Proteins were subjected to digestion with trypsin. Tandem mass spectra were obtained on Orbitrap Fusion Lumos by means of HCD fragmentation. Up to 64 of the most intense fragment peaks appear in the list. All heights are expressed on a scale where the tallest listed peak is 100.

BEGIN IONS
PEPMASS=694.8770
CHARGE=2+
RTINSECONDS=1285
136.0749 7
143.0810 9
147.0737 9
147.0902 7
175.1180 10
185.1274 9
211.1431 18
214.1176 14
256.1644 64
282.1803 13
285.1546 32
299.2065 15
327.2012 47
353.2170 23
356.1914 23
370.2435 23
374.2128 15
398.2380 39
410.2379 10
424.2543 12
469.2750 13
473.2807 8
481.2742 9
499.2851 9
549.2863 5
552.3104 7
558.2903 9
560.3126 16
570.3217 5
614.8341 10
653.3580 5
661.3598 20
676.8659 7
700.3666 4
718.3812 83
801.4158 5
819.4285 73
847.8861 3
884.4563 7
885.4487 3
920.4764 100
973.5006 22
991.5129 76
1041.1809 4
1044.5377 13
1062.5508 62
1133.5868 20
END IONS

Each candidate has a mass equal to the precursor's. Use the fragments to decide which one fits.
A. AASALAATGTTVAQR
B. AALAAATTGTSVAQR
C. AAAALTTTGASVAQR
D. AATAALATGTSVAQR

Result: B, AALAAATTGTSVAQR.

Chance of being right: 99%
Peak identities: 920.4764 is y9 | 718.3812 is y7 | 991.5129 is y10 | 819.4285 is y8 | 256.1644 is b3 | 1062.5508 is y11 | 327.2012 is b4 | 398.2380 is b5 | 370.2435 is a5 | 973.5006 is y10-H2O | 661.3598 is y6 | 1133.5868 is y12 | 560.3126 is y5 | 374.2128 is y3 | 299.2065 is a4 | 214.1176 is internal AAA | 469.2750 is b6 | 1044.5377 is y11-H2O | 175.1180 is y1 | 614.8341 is y13-H2O²⁺ | 143.0810 is b2 | 558.2903 is y12-H2O²⁺ | 185.1274 is internal AL | 473.2807 is y4 | 552.3104 is b7-H2O | 801.4158 is y8-H2O | 653.3580 is b8-H2O | 570.3217 is b7 | 700.3666 is y7-H2O